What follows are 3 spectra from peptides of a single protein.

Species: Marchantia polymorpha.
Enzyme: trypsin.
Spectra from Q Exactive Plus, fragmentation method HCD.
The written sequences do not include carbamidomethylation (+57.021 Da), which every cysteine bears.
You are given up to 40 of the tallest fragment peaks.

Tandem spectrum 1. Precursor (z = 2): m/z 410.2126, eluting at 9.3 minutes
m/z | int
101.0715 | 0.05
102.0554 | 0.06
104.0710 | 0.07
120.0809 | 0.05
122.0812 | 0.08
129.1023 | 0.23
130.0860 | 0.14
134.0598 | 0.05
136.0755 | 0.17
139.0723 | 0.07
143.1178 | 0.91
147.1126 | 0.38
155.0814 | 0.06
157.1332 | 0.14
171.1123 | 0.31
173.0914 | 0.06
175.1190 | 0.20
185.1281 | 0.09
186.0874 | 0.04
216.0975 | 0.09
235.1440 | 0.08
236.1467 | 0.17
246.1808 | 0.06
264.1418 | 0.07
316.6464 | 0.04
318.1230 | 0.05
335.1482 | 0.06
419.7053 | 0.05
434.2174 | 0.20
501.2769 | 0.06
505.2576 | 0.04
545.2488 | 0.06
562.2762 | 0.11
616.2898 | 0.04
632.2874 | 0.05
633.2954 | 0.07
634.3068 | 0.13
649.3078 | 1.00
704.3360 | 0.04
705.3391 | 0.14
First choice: AVSQVCR (0.99)
Fragment ions: 175.12: y(1), 335.15: y(2), 434.22: y(3), 562.28: y(4), 649.31: y(5), 171.11: b(2), 318.12: y(2)-NH3, 545.25: y(4)-NH3, 632.29: y(5)-NH3, 316.65: y(5)-NH3++, 143.12: a(2), 216.10: int(SQ), 101.07: imm Q

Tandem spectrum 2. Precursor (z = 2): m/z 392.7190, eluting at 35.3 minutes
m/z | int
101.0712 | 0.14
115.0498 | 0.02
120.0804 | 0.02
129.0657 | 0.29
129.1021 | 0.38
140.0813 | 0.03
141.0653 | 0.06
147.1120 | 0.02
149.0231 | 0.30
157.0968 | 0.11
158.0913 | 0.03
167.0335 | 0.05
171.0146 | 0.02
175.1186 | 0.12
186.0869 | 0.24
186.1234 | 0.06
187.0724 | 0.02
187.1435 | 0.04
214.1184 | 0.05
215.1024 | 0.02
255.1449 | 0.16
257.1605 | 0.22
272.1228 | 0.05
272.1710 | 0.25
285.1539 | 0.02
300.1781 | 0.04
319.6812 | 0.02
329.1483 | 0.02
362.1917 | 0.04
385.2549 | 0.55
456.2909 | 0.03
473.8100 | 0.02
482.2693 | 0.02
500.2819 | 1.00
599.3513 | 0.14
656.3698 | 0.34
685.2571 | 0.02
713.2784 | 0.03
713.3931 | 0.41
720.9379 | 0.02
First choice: AGGVDLPR (0.99)
Fragment ions: 175.12: y(1), 272.17: y(2), 385.25: y(3), 500.28: y(4), 599.35: y(5), 300.18: y(5)++, 656.37: y(6), 713.39: y(7), 129.07: b(2), 186.09: b(3), 285.15: b(4), 255.14: y(2)-NH3, 482.27: y(4)-H2O, 319.68: y(6)-H2O++, 101.07: a(2), 158.09: a(3), 257.16: a(4), 115.05: int(GG), 129.10: int(GV-CO), 157.10: int(GV), 214.12: int(GGV), 215.10: int(VD), 272.12: int(GVD)

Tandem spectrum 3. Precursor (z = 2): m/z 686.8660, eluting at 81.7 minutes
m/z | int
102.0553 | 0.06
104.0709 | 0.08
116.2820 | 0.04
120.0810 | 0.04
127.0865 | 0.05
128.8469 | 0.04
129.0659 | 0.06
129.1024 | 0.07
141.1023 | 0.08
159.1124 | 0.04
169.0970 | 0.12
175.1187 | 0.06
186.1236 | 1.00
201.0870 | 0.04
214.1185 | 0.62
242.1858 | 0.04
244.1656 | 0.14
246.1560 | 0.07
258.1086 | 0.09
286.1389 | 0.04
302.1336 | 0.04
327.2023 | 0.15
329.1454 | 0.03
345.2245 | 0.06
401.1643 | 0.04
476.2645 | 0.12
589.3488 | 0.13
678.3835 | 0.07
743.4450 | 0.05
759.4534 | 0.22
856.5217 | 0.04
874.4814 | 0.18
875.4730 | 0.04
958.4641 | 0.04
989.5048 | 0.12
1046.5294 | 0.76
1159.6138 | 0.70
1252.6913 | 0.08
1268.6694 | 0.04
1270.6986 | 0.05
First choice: NVLGDDGLIMVAR (0.99)
Fragment ions: 175.12: y(1), 246.16: y(2), 345.22: y(3), 476.26: y(4), 589.35: y(5), 759.45: y(7), 874.48: y(8), 989.50: y(9), 1046.53: y(10), 1159.61: y(11), 214.12: b(2), 327.20: b(3), 186.12: a(2), 286.14: int(LGD), 401.16: int(LGDD)

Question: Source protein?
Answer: F-box domain-containing protein (AXG93_638s1020, A0A176W505).

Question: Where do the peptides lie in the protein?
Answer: AVSQVCR (32-38), AGGVDLPR (324-331), NVLGDDGLIMVAR (382-394).

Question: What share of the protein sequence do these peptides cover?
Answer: They cover 4% of the protein, 28 of its 636 residues.